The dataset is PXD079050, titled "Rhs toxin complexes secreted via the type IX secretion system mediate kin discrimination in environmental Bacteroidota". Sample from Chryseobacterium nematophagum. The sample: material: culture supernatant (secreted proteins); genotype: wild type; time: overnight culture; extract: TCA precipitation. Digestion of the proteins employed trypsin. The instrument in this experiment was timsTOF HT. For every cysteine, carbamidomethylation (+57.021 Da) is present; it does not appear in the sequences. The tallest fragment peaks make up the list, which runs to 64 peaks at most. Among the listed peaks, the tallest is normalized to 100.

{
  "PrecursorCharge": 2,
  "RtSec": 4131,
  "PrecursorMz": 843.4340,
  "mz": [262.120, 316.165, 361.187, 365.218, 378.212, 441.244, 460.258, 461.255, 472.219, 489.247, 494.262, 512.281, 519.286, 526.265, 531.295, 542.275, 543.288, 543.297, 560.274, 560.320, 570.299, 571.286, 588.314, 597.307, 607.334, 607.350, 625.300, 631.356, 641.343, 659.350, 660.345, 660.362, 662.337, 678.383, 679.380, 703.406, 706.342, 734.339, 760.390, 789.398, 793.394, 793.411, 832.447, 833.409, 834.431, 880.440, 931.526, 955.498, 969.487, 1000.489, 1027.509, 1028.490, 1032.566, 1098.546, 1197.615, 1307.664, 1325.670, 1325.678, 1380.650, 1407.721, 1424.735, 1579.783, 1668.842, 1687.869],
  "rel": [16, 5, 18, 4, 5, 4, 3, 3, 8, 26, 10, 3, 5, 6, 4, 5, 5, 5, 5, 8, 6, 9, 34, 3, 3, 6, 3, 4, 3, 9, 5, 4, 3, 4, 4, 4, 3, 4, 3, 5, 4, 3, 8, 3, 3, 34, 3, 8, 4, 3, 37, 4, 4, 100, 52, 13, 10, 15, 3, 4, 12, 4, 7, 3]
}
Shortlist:
#1 FNVQVAFSDALEFAK: 0.99
PTMs: none
Elemental formula: C79H116N18O23
Monoisotopic mass: 1684.8461 Da
Share of listed intensity explained: 73%
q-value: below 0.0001
From protein: SusF/SusE family outer membrane protein (D1632_09155, A0A3M7LAJ1)
Position in protein: 65-79
Protein's organism: Chryseobacterium nematophagum
Measured neutral mass: 1684.853 Da
Order taken from the database: F1-N2, F13-K15
Explained peaks: 262.120 -> b2 | 361.187 -> b3 | 365.218 -> y3 | 441.244 -> internal NVQV | 472.219 -> b4-NH3 | 489.247 -> b4 | 494.262 -> y4 | 560.320 -> a5 | 570.299 -> b5-H2O | 571.286 -> b5-NH3 | 588.314 -> b5 | 607.350 -> y5 | 631.356 -> a6 | 641.343 -> b6-H2O | 659.350 -> b6 | 678.383 -> y6 | 789.398 -> b7-NH3 | 793.411 -> y7 | 834.431 -> prec-H2O 2+ | 880.440 -> y8 | 1027.509 -> y9 | 1098.546 -> y10 | 1197.615 -> y11 | 1307.664 -> y12-H2O | 1325.670 -> y12 | 1407.721 -> y13-NH3 | 1424.735 -> y13